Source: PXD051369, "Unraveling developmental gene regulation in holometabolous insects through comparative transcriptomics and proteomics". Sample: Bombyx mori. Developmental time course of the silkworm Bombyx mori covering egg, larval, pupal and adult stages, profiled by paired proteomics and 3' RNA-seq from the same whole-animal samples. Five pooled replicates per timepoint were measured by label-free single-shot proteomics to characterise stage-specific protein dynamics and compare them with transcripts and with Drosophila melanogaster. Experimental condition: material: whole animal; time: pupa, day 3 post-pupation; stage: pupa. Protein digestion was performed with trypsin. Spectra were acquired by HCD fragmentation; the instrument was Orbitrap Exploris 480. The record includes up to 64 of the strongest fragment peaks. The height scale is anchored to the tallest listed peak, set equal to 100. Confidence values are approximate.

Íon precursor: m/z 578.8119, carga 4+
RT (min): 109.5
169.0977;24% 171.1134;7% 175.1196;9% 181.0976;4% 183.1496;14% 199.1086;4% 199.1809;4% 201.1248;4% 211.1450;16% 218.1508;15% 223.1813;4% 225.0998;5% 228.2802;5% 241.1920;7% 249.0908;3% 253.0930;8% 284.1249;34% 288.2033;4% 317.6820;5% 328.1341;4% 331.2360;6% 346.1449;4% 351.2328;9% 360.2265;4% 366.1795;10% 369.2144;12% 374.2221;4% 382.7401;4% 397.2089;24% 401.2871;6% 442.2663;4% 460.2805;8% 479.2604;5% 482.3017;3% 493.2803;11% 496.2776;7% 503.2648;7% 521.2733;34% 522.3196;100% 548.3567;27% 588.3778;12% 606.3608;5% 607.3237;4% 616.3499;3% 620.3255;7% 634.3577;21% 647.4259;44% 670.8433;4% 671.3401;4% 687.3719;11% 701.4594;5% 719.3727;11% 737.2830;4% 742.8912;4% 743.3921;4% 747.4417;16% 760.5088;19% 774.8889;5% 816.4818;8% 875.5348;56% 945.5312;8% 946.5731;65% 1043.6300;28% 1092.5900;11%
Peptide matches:
1) (ac)-LLDHILQPTM(ox)FEDIKEIAK (medium)
Peak identities: 218.1508 y2, 331.2360 y3, 460.2805 y4, 588.3778 y5, 701.4594 y6, 351.2328 y6^2+, 816.4818 y7, 945.5312 y8, 1092.5900 y9, 620.3255 y10^2+, 670.8433 y11^2+, 719.3727 y12^2+, 521.2733 b4, 634.3577 b5, 317.6820 b5^2+, 747.4417 b6, 374.2221 b6^2+, 201.1248 y2-NH3, 442.2663 y4-H2O, 687.3719 y12-CH4SO^2+, 774.8889 y13-NH3^2+, 503.2648 b4-H2O, 616.3499 b5-H2O, 241.1920 a2, 493.2803 a4, 606.3608 a5, 328.1341 internal-PTM(ox)-H2O, 346.1449 internal-PTM(ox), 366.1795 internal-LDH, 479.2604 internal-LDHI, 737.2830 internal-PTM(ox)FED, 671.3401 y11^2+ iso1